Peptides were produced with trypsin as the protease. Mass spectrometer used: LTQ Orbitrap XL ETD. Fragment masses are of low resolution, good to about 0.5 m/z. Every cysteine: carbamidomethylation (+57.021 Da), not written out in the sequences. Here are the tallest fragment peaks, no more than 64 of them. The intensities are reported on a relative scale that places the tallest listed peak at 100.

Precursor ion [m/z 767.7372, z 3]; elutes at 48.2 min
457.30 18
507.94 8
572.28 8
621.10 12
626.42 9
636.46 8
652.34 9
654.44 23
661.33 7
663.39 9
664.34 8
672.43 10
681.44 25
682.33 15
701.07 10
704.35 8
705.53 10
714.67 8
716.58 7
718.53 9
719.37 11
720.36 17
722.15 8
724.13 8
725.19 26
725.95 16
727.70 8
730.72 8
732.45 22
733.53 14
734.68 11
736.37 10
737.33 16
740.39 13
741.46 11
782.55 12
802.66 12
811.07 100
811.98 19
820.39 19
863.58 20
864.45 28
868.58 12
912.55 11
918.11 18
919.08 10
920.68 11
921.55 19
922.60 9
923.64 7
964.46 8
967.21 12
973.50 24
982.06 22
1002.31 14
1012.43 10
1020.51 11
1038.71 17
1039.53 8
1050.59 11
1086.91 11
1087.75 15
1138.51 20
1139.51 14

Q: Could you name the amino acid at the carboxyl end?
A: K = lysine.

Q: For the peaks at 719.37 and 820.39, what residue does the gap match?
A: Gap: 101.02 | Match: threonine (T) | Residue mass: 101.05

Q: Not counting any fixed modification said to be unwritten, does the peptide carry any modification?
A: No, there is none to report.

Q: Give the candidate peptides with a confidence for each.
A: KPLQVDPNASIGNFTFDRGPK, 99%

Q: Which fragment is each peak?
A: 457.30 = y(4)+ | 572.28 = y(5)+ | 719.37 = y(6)+ | 820.39 = y(7)+ | 1138.51 = y(10)+ | 626.42 = y(11)++ | 705.53 = y(13)++ | 811.07 = y(15)++ | 868.58 = y(16)++ | 918.11 = y(17)++ | 982.06 = y(18)++ | 1038.71 = y(19)++ | 681.44 = b(6)+ | 1050.59 = b(10)+ | 663.39 = b(6)-H2O+ | 1139.51 = y(10)+ isotope